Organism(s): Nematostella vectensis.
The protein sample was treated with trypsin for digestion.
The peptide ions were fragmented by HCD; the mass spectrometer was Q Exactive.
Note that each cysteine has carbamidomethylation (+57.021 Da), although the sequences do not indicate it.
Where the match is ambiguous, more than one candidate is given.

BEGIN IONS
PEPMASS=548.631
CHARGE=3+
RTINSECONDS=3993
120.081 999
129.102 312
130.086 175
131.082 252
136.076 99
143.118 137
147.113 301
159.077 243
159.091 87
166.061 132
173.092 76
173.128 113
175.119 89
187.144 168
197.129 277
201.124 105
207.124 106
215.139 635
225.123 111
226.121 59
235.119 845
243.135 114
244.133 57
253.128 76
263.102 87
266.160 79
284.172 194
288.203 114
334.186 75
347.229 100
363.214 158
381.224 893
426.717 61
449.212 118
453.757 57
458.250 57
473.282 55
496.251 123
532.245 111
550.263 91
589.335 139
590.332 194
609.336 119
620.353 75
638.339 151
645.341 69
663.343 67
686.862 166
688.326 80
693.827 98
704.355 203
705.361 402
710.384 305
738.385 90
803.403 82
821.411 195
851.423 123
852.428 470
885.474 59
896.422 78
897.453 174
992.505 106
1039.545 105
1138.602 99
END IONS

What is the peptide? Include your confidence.
SAIPHVDTITIDPHK
How sure: 99%

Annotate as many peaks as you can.
147.11,y1
284.17,y2
381.22,y3
496.25,y4
609.34,y5
710.38,y6
1039.55,y9
1138.60,y10
638.34,y11(2+)
686.86,y12(2+)
159.08,b2
821.41,b8
129.10,y1-18
130.09,y1-17
266.16,y2-18
363.21,y3-18
453.76,y8-18(2+)
803.40,b8-18
131.08,a2
334.19,internal PHV
449.21,internal PHVD
550.26,internal PHVDT
663.34,internal PHVDTI